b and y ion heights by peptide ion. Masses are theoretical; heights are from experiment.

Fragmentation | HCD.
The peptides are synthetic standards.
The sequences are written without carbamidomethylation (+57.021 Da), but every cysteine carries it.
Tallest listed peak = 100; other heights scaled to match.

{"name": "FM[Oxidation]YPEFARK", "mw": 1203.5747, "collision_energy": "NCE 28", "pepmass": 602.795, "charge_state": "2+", "ions": [[147.11, 2, "y1"], [295.11, 51, "b2"], [303.21, 1, "y2"], [374.21, 7, "y6 2+"], [374.25, 2, "y3"], [455.74, 15, "y7 2+"], [458.17, 15, "b3"], [521.32, 6, "y4"], [529.26, 11, "y8 2+"], [650.36, 5, "y5"], [747.41, 100, "y6"], [910.48, 76, "y7"], [1057.51, 2, "y8"], [1058.48, 2, "b8"]]}

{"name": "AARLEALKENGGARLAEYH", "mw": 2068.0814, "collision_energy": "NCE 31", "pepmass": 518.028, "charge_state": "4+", "ions": [[156.08, 100, "y1"], [319.14, 33, "y2"], [448.89, 27, "y12 3+"], [486.59, 7, "y13 3+"], [487.25, 13, "y9 2+"], [491.79, 20, "b9 2+"], [510.27, 20, "y14 3+"], [541.31, 33, "b5"], [544.27, 47, "y10 2+"], [584.32, 53, "b17 3+"], [608.79, 73, "y11 2+"], [612.35, 53, "b6"], [638.68, 27, "b18 3+"], [672.84, 33, "y12 2+"], [725.43, 60, "b7"], [853.53, 7, "b8"], [875.98, 27, "b17 2+"]]}

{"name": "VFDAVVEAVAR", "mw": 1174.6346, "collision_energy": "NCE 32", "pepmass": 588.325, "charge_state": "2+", "ions": [[175.12, 9, "y1"], [246.16, 6, "y2"], [247.14, 25, "b2"], [345.22, 5, "y3"], [362.17, 46, "b3"], [416.26, 22, "y4"], [433.21, 29, "b4"], [532.28, 7, "b5"], [545.30, 37, "y5"], [644.37, 100, "y6"], [743.44, 45, "y7"], [814.48, 35, "y8"], [929.51, 92, "y9"], [930.49, 36, "b9"], [1076.57, 12, "y10"]]}

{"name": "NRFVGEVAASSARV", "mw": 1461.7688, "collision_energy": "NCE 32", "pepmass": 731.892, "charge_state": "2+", "ions": [[271.15, 52, "b2"], [401.71, 13, "b7 2+"], [437.23, 23, "b8 2+"], [472.75, 10, "b9 2+"], [517.29, 13, "b4"], [519.29, 13, "y5"], [590.33, 16, "y6"], [661.36, 42, "y7"], [673.35, 100, "b13 2+"], [703.35, 45, "b6"], [760.43, 48, "y8"], [802.42, 29, "b7"], [873.46, 29, "b8"], [889.47, 16, "y9"], [944.49, 23, "b9"], [946.50, 87, "y10"], [1031.53, 13, "b10"], [1045.56, 39, "y11"], [1118.56, 16, "b11"], [1189.60, 16, "b12"], [1192.63, 77, "y12"]]}

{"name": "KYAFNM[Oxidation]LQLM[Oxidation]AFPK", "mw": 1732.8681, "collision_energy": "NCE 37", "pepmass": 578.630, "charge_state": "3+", "ions": [[147.11, 16, "y1"], [244.17, 100, "y2"], [292.17, 3, "b2"], [312.66, 6, "b5 2+"], [361.70, 1, "y6 2+"], [363.20, 14, "b3"], [386.18, 33, "b6 2+"], [391.23, 22, "y3"], [462.27, 15, "y4"], [482.27, 4, "y8 2+"], [506.75, 1, "b8 2+"], [510.27, 24, "b4"], [609.31, 21, "y5"], [624.31, 45, "b5"], [722.39, 31, "y6"], [771.35, 28, "b6"], [803.39, 4, "y13 2+"], [850.45, 17, "y7"], [884.43, 8, "b7"], [963.53, 6, "y8"], [1012.49, 6, "b8"], [1125.58, 1, "b9"]]}

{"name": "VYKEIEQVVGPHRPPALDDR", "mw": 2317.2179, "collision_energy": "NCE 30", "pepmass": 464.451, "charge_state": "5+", "ions": [[175.12, 17, "y1"], [263.14, 3, "b2"], [290.15, 40, "y2"], [359.52, 4, "y9 3+"], [391.88, 13, "y10 3+"], [392.20, 10, "y7 2+"], [405.17, 3, "y3"], [410.88, 22, "y11 3+"], [443.91, 15, "y12 3+"], [445.73, 3, "b7 2+"], [470.25, 8, "y8 2+"], [476.93, 5, "y13 3+"], [519.61, 2, "y14 3+"], [520.28, 5, "b4"], [538.78, 11, "y9 2+"], [587.31, 26, "y10 2+"], [589.29, 4, "y5"], [600.32, 3, "y16 3+"], [601.00, 2, "b16 3+"], [615.82, 100, "y11 2+"], [633.36, 2, "b5"], [643.34, 2, "y17 3+"], [665.35, 66, "y12 2+"], [686.04, 3, "y18 3+"], [686.35, 5, "y6"], [714.89, 16, "y13 2+"], [715.38, 16, "b19 3+"], [778.92, 7, "y14 2+"], [783.40, 9, "y7"], [843.44, 10, "y15 2+"], [890.46, 7, "b7"]]}

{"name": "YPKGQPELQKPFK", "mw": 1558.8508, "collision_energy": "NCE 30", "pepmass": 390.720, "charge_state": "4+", "ions": [[147.11, 56, "y1"], [195.11, 5, "b3 2+"], [196.12, 4, "y3 2+"], [261.12, 9, "b2"], [287.65, 6, "b5 2+"], [294.18, 18, "y2"], [329.53, 7, "y8 3+"], [336.18, 2, "b6 2+"], [380.74, 11, "y6 2+"], [389.22, 3, "b3"], [391.23, 100, "y3"], [400.70, 3, "b7 2+"], [433.92, 4, "y11 3+"], [445.26, 3, "y7 2+"], [446.24, 3, "b4"], [466.27, 38, "y12 3+"], [493.79, 49, "y8 2+"], [519.33, 20, "y4"], [574.30, 8, "b5"], [586.33, 14, "y10 2+"], [647.39, 16, "y5"], [650.37, 26, "y11 2+"], [760.47, 24, "y6"], [889.51, 7, "y7"], [986.57, 16, "y8"]]}

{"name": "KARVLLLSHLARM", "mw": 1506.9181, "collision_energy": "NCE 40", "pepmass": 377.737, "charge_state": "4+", "ions": [[150.06, 4, "y1"], [200.14, 2, "b2"], [284.70, 3, "b5 2+"], [306.16, 9, "y2"], [314.17, 30, "y5 2+"], [340.22, 2, "b9 3+"], [356.24, 2, "b3"], [357.69, 12, "y6 2+"], [377.20, 85, "y3"], [414.23, 4, "y7 2+"], [441.30, 9, "b8 2+"], [455.31, 1, "b4"], [460.61, 2, "y12 3+"], [490.28, 100, "y4"], [568.39, 5, "b5"], [627.34, 22, "y5"], [681.48, 6, "b6"], [714.37, 26, "y6"], [794.56, 1, "b7"], [827.46, 6, "y7"], [940.54, 1, "y8"]]}